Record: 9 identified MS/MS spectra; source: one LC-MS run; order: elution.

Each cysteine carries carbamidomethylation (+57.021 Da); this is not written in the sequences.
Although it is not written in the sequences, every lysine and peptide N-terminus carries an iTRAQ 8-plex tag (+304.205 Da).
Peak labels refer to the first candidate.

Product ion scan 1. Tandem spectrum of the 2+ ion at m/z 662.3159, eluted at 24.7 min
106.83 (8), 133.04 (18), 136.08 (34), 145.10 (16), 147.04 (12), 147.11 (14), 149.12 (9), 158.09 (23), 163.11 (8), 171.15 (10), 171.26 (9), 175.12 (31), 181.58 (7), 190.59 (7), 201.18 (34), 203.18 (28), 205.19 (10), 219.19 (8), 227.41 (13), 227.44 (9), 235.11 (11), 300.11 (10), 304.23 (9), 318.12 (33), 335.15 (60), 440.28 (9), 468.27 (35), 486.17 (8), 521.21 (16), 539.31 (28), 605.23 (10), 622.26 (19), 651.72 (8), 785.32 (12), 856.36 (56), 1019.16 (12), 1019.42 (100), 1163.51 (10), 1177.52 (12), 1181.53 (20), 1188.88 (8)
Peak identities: 175.12 is y1 +R, 335.15 is y2 +C, 521.21 is y4 +GE, 622.26 is y5 +T, 785.32 is y6 +Y, 856.36 is y7 +A, 468.27 is b1 +Y, 539.31 is b2 +A, 158.09 is y1-17, 318.12 is y2-17, 605.23 is y5-17, 440.28 is a1, 235.11 is int AY, 133.04 is imm C(cam), 136.08 is imm Y
Peptide call: YAYTGECR, near certain, 99%
Formula: C50[13C]7H86N15[15N]O18S
Calculated mass: 1322.6232 Da
Error: -4.5 ppm
Intensity explained: 50%
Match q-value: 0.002
Source protein: DNA-directed RNA polymerase subunit beta (POLR2B, A0A8C2P896)
Location: 264-271
Species: Capra hircus
Residues whose order the peaks leave open: G5-E6

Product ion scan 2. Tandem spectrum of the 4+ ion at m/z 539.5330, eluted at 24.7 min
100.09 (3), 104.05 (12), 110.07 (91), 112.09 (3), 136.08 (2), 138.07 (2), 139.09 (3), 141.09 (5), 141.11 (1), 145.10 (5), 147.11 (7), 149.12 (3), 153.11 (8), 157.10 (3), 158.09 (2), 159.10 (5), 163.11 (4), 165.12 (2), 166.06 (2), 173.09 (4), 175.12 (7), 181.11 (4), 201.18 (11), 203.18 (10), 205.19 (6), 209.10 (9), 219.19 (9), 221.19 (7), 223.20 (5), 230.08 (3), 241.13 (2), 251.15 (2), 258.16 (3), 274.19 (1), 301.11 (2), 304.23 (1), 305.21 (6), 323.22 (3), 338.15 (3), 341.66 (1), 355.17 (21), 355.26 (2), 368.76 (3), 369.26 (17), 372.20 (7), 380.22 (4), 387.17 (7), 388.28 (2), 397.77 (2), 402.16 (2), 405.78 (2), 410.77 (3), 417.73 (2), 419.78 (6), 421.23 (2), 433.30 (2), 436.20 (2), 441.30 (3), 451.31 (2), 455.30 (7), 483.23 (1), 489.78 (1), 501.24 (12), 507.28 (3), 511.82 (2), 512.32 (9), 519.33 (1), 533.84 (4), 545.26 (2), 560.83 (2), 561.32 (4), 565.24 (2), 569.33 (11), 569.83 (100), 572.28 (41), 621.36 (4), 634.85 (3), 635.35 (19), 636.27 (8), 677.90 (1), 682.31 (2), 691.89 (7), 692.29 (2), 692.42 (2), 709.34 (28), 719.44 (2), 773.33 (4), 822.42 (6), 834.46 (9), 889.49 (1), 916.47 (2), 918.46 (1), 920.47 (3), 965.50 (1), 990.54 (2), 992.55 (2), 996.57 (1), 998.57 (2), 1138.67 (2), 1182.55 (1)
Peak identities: 175.12 is y1 +R, 436.20 is y3 +NM[Oxidation], 565.24 is y4 +E, 636.27 is y5 +A, 773.33 is y6 +H, 387.17 is y6(2+), 369.26 is b1(2+) +K, 419.78 is b2(2+) +T, 455.30 is b3(2+) +A, 512.32 is b4(2+) +N, 1138.67 is b5 +D, 569.83 is b5(2+), 635.35 is b6(2+) +M, 691.89 is b7(2+) +I, 507.28 is b8(3+) +H, 158.09 is y1-17, 258.16 is y2-64, 372.20 is y3-64, 572.28 is y5-64, 709.34 is y6-64, 355.17 is y6-64(2+), 410.77 is b2-18(2+), 560.83 is b5-18(2+), 561.32 is b5-17(2+), 173.09 is int TA, 181.11 is int HA-28, 209.10 is int HA, 230.08 is int ND, 301.11 is int AND, 402.16 is int TAND, 104.05 is imm M, 110.07 is imm H, 112.09 is imm R-17, 305.21 is cleaved tag
Peptide call: KTANDMIHAENM[Oxidation]R, near certain, 99%
Formula: C75[13C]14H151N27[15N]2O28S2
Calculated mass: 2154.1135 Da
Error: -4.9 ppm
Intensity explained: 67%
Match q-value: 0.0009
Source protein: Moesin (MSN, A0A452EEE2)
Location: 627-639
Species: Capra hircus
Residues whose order the peaks leave open: N11-M12

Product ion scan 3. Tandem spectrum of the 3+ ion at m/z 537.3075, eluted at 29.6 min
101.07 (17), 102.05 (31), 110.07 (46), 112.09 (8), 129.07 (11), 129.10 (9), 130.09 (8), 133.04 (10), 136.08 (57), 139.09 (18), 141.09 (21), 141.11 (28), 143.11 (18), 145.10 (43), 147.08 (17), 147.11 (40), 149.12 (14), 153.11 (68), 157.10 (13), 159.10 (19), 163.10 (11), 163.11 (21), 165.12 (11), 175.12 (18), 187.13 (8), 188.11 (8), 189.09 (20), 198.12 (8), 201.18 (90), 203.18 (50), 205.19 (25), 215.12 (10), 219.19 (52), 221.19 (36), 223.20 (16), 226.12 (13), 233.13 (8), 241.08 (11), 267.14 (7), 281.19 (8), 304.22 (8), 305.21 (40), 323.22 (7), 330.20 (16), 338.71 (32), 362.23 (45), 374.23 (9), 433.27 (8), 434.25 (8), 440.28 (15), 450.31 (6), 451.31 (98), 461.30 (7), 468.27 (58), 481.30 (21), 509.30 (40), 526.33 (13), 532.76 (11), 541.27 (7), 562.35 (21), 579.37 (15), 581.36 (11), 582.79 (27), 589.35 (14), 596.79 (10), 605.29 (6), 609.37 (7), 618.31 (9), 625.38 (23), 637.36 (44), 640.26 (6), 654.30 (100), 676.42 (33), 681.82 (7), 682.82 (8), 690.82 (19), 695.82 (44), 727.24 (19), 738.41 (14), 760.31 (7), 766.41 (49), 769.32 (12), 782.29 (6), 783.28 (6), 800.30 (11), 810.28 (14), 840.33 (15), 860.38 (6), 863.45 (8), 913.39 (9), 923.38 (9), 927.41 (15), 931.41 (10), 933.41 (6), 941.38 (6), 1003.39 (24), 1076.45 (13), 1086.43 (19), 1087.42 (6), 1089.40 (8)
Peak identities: 451.31 is y1 +K, 579.37 is y2 +Q, 676.42 is y3 +P, 338.71 is y3(2+), 374.23 is y4(2+) +A, 362.23 is b1 +G, 509.30 is b2 +F, 637.36 is b3 +Q, 766.41 is b4 +E, 863.45 is b5 +P, 562.35 is y2-17, 330.20 is y3-17(2+), 481.30 is a2, 609.37 is a3, 738.41 is a4, 101.07 is imm Q, 102.05 is imm E, 305.21 is cleaved tag
Peptide call: GFQEPAPQK, near certain, 99%
Formula: C59[13C]14H116N18[15N]2O20
Calculated mass: 1608.9085 Da
Error: -4.9 ppm
Intensity explained: 26%
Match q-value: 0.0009
Residues whose order the peaks leave open: none

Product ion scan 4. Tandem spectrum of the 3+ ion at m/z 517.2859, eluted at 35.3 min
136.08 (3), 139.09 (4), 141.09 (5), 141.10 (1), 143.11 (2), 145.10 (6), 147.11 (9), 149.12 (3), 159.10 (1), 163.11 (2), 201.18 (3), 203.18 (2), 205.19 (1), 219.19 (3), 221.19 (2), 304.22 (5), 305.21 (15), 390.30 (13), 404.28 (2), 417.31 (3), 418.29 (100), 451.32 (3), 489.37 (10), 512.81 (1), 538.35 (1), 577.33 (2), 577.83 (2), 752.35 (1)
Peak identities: 451.32 is y1 +K, 538.35 is y2 +S, 752.35 is b4
Peptide call: CESAFLSK, very likely, 90%
Formula: C54[13C]14H112N16[15N]2O20S
Calculated mass: 1548.8431 Da
Error: -4.7 ppm
Intensity explained: 2%
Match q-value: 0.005
Residues whose order the peaks leave open: C1-A4, F5-L6

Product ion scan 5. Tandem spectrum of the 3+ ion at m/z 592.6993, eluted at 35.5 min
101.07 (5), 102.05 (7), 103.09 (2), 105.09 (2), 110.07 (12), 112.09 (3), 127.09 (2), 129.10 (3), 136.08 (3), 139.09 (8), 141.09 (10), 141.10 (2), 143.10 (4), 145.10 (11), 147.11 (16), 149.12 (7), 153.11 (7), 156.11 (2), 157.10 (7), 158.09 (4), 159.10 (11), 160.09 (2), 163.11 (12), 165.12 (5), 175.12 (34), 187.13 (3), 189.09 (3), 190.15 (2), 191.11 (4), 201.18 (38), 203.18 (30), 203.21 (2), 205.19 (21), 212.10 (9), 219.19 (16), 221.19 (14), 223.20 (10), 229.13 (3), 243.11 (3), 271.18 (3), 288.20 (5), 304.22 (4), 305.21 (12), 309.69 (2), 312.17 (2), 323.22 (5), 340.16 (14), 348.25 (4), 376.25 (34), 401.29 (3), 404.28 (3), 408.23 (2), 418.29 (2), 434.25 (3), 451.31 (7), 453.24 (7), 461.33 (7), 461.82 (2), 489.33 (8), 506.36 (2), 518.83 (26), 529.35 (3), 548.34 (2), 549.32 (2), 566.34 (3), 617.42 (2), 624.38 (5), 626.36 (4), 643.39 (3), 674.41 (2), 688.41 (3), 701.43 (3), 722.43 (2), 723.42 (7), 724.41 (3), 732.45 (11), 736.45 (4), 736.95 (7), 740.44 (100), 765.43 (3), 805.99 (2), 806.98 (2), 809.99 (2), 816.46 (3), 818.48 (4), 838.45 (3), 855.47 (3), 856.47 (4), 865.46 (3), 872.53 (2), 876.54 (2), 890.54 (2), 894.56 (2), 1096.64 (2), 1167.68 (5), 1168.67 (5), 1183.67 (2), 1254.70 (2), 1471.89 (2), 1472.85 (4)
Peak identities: 175.12 is y1 +R, 288.20 is y2 +I, 401.29 is y3 +L, 529.35 is y4 +Q, 643.39 is y5 +N, 740.44 is y6 +P, 855.47 is y7 +D, 376.25 is b1 +A, 489.33 is b2 +L, 461.33 is b3(2+) +K, 518.83 is b4(2+) +D, 624.38 is b6(2+) +PN, 688.41 is b7(2+) +Q, 158.09 is y1-17, 271.18 is y2-17, 626.36 is y5-17, 723.42 is y6-17, 838.45 is y7-17, 1471.89 is b8-17, 736.45 is b8-17(2+), 348.25 is a1, 340.16 is int PNQ, 453.24 is int PNQL, 101.07 is imm Q, 112.09 is imm R-17, 736.95 is b8-17(2+) M+1
Peptide call: ALKDPNQLIR, near certain, 99%
Formula: C65[13C]14H138N22[15N]2O21
Calculated mass: 1775.0879 Da
Error: -6.6 ppm
Intensity explained: 42%
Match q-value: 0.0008
Source protein: AP-3 complex subunit beta (AP3B1, A0A452F703)
Location: 123-132
Species: Capra hircus
Residues whose order the peaks leave open: none

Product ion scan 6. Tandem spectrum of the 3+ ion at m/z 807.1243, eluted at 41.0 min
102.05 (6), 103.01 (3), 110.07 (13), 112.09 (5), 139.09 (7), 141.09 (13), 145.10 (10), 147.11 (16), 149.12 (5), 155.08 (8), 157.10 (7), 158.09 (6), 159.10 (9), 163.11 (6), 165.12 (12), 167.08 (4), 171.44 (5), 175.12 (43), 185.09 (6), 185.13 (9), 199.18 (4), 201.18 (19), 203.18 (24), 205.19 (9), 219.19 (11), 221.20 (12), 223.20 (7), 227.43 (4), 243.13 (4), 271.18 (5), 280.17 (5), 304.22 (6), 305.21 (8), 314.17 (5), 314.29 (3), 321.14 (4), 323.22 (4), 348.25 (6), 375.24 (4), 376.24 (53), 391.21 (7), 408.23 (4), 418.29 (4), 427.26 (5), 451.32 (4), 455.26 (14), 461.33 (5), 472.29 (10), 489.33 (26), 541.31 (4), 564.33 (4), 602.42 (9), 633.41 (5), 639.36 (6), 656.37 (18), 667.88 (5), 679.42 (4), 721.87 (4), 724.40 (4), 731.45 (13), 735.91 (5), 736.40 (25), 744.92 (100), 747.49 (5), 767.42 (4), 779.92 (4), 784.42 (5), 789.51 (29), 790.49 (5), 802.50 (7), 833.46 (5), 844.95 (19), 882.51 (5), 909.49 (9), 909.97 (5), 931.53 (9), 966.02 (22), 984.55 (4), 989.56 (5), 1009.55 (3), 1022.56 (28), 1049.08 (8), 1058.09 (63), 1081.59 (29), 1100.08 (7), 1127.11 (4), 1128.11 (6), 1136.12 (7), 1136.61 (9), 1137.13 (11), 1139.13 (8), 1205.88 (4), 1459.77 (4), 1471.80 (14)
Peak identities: 175.12 is y1 +R, 375.24 is y3 +SI, 472.29 is y4 +P, 280.17 is y5(2+) +S, 656.37 is y6 +P, 784.42 is y7 +Q, 984.55 is y9 +SL, 1081.59 is y10 +P, 541.31 is y10(2+), 667.88 is y12(2+) +PR, 744.92 is y14(2+) +PG, 844.95 is y16(2+) +AE, 909.49 is y17(2+) +E, 966.02 is y18(2+) +L, 1022.56 is y19(2+) +I, 376.24 is b1 +A, 489.33 is b2 +I, 602.42 is b3 +L, 731.45 is b4 +E, 802.50 is b5 +A, 931.53 is b6 +E, 882.51 is b14(2+), 158.09 is y1-17, 271.18 is y2-17, 455.26 is y4-17, 639.36 is y6-17, 1471.80 is y14-17, 735.91 is y14-18(2+), 736.40 is y14-17(2+), 1058.09 is b18-17(2+), 348.25 is a1, 461.33 is a2, 155.08 is int PG, 157.10 is int PS-28, 167.08 is int PS-18, 185.09 is int PS, 243.13 is int LE, 314.17 is int LEA, 408.23 is int PGPR, 427.26 is int ILEA, 102.05 is imm E, 112.09 is imm R-17, 305.21 is cleaved tag
Peptide call: AILEAEPGPRPSLQPSPSIR, near certain, 99%
Formula: C100[13C]7H179N30[15N]O32
Calculated mass: 2418.3538 Da
Error: -1.1 ppm
Intensity explained: 62%
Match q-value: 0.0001
Residues whose order the peaks leave open: P7-G8, P9-R10, S12-L13, S18-I19

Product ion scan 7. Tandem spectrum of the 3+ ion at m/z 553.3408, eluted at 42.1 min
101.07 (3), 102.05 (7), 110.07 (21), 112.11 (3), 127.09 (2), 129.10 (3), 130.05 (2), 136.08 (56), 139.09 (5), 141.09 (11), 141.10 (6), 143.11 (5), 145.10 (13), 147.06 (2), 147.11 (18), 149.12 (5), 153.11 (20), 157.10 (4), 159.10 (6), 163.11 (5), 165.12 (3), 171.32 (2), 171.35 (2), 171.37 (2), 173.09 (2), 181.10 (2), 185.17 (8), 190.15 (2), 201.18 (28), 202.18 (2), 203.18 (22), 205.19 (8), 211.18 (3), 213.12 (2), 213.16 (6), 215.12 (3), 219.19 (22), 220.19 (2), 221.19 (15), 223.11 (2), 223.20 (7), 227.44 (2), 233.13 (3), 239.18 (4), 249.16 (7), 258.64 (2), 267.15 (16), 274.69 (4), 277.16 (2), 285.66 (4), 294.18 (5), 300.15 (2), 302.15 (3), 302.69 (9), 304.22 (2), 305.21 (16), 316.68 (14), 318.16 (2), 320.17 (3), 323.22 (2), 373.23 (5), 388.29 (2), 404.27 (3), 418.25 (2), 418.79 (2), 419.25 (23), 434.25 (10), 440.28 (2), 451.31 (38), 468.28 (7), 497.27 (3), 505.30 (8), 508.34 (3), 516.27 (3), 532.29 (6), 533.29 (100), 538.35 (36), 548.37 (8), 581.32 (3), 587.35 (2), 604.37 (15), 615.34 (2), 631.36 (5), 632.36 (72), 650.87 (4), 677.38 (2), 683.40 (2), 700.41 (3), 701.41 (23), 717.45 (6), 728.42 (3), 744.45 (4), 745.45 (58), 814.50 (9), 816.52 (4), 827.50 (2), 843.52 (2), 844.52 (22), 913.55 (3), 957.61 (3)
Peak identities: 451.31 is y1 +K, 538.35 is y2 +S, 701.41 is y3 +Y, 814.50 is y4 +L, 913.55 is y5 +V, 419.25 is b1 +N, 533.29 is b2 +N, 632.36 is b3 +V, 745.45 is b4 +L, 844.52 is b5 +V, 957.61 is b6 +L, 683.40 is y3-18, 516.27 is b2-17, 615.34 is b3-17, 728.42 is b4-17, 827.50 is b5-17, 505.30 is a2, 604.37 is a3, 717.45 is a4, 816.52 is a5, 185.17 is int VL-28, 213.16 is int VL, 249.16 is int LY-28, 277.16 is int LY, 136.08 is imm Y, 305.21 is cleaved tag
Peptide call: NNVLVLYSK, near certain, 99%
Formula: C62[13C]14H128N18[15N]2O20
Calculated mass: 1657.0024 Da
Error: -1.1 ppm
Intensity explained: 55%
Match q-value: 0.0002
Residues whose order the peaks leave open: none

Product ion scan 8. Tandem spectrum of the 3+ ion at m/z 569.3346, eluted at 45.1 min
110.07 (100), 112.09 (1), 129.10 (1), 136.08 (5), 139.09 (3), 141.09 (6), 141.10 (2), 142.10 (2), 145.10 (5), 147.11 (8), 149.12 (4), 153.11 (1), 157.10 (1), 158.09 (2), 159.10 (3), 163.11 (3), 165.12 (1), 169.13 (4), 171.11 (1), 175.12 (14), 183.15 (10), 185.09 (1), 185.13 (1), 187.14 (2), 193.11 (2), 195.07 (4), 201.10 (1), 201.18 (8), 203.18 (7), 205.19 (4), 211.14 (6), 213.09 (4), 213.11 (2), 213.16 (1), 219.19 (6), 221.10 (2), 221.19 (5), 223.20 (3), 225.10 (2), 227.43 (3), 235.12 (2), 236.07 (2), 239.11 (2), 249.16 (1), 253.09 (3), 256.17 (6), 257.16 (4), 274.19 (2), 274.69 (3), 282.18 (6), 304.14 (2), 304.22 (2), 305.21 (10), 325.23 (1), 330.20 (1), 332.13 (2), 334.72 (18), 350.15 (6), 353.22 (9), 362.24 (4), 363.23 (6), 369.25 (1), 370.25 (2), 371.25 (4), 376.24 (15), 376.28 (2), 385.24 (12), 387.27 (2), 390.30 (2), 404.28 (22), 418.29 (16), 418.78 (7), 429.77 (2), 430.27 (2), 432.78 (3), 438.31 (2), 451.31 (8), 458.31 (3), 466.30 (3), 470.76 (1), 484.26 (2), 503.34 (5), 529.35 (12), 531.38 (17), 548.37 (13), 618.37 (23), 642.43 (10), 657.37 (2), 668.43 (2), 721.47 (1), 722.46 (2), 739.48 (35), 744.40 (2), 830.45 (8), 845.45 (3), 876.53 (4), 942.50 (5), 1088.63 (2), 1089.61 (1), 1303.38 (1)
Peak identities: 175.12 is y1 +R, 274.19 is y2 +V, 387.27 is y3 +L, 458.31 is y4 +A, 529.35 is y5 +A, 642.43 is y6 +L, 739.48 is y7 +P, 370.25 is y7(2+), 876.53 is y8 +H, 1088.63 is y10 +PD, 404.28 is b1 +V, 503.34 is b2 +V, 618.37 is b3 +D, 830.45 is b5 +PD, 484.26 is b6(2+) +H, 158.09 is y1-17, 257.16 is y2-17, 722.46 is y7-17, 376.28 is a1, 183.15 is int PL-28, 185.09 is int DP-28, 185.13 is int LA, 211.14 is int PL, 213.09 is int DP, 213.16 is int LV, 225.10 is int DH-28, 235.12 is int HP, 253.09 is int DH, 256.17 is int LAA, 282.18 is int PLA, 350.15 is int PDH, 353.22 is int PLAA, 369.25 is int LAAL, 466.30 is int PLAAL, 110.07 is imm H, 112.09 is imm R-17
Peptide call: VVDPDHPLAALVR, near certain, 99%
Formula: C70[13C]7H128N21[15N]O21
Calculated mass: 1704.9830 Da
Error: -0.6 ppm
Intensity explained: 54%
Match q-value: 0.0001
Residues whose order the peaks leave open: P4-D5

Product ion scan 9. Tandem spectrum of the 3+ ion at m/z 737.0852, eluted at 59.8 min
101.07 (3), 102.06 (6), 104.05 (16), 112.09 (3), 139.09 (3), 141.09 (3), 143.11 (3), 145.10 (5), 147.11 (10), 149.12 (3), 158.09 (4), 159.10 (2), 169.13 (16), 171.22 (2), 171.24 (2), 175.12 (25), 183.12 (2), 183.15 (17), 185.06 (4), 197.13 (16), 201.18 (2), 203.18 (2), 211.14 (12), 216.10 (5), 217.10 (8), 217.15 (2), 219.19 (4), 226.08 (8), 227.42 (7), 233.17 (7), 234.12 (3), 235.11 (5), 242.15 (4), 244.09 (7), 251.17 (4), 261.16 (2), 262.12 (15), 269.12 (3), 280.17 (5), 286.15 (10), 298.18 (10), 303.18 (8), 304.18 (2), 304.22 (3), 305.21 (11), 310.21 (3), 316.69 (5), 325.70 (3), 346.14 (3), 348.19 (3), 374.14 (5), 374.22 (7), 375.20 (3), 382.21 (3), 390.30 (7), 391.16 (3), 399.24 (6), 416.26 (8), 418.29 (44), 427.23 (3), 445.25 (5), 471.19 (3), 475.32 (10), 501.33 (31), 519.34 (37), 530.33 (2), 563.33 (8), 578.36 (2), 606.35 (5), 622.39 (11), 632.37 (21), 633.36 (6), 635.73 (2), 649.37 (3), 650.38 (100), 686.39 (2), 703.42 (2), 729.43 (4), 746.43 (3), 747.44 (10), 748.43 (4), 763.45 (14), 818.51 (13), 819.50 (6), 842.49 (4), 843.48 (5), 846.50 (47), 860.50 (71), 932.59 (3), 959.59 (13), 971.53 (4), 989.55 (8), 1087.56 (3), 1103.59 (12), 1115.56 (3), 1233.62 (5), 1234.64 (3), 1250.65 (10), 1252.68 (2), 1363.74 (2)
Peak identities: 175.12 is y1 +R, 303.18 is y2 +Q, 416.26 is y3 +L, 563.33 is y4 +F, 763.45 is y6 +LS, 860.50 is y7 +P, 989.55 is y8 +E, 1103.59 is y9 +N, 1250.65 is y10 +F, 1363.74 is y11 +I, 418.29 is b1 +I, 519.34 is b2 +T, 650.38 is b3 +M, 747.44 is b4 +P, 846.50 is b5 +V, 959.59 is b6 +I, 158.09 is y1-17, 286.15 is y2-17, 399.24 is y3-17, 746.43 is y6-17, 842.49 is y7-18, 843.48 is y7-17, 971.53 is y8-18, 1233.62 is y10-17, 501.33 is b2-18, 632.37 is b3-18, 729.43 is b4-18, 390.30 is a1, 622.39 is a3, 818.51 is a5, 169.13 is int PV-28, 183.15 is int PL-28, 197.13 is int PV, 211.14 is int PL, 216.10 is int NE-28, 217.10 is int SF-18, 226.08 is int NE-18, 233.17 is int IF-28, 234.12 is int FN-28, 235.11 is int SF, 242.15 is int LQ, 244.09 is int NE, 261.16 is int IF, 262.12 is int FN, 280.17 is int PLS-18, 298.18 is int PLS, 310.21 is int PVI, 348.19 is int LSF, 375.20 is int IFN, 391.16 is int FNE, 445.25 is int PLSF, 101.07 is imm Q, 102.06 is imm E, 104.05 is imm M, 112.09 is imm R-17
Peptide call: ITMPVIFNEPLSFLQR, near certain, 99%
Formula: C96[13C]7H165N24[15N]O26S
Calculated mass: 2208.2284 Da
Error: +2.5 ppm
Intensity explained: 81%
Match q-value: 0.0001
Residues whose order the peaks leave open: L11-S12

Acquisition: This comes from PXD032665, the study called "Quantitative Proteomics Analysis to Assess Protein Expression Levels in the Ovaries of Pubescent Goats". The sample material stems from Capra hircus. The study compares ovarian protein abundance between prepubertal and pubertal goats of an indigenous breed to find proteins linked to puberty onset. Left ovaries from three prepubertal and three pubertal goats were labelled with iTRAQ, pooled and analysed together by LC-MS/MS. Sample conditions: strain: Anhui white goat; material: ovary; itraq mix: prepubertal and pubertal ovaries. Digestion of the proteins employed trypsin. Spectra from Q Exactive HF.